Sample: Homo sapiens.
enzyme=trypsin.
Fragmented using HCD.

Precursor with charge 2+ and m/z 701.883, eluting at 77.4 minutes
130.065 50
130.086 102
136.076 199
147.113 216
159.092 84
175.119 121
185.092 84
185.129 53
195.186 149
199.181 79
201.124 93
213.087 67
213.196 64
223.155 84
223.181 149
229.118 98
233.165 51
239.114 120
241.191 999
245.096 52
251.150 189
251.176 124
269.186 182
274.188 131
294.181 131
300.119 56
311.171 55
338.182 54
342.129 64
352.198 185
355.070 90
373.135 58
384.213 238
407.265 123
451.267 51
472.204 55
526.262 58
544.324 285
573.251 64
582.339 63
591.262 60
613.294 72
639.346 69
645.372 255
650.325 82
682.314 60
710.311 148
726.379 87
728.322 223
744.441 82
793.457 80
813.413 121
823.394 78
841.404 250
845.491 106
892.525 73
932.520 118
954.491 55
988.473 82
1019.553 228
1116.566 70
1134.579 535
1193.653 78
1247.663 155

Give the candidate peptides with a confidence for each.
[+42.0106]-LLDSSTVTHLFK
Match probability: 0.99

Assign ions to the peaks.
130.086 y1-NH3; 147.113 y1; 201.124 int(TV); 223.155 int(HL-CO); 229.118 int(LD); 239.114 int(TH); 241.191 a2; 251.150 int(HL); 251.176 b2-H2O; 269.186 b2; 294.181 y2; 338.182 int(VTH); 352.198 int(THL); 384.213 b3; 407.265 y3; 451.267 int(VTHL); 544.324 y4; 645.372 y5; 744.441 y6; 845.491 y7; 932.520 y8; 1019.553 y9; 1116.566 y10-H2O; 1134.579 y10; 1247.663 y11

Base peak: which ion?
The peak at m/z 241.191 is a2: the first 2 residues (LL), charge 1+, minus CO.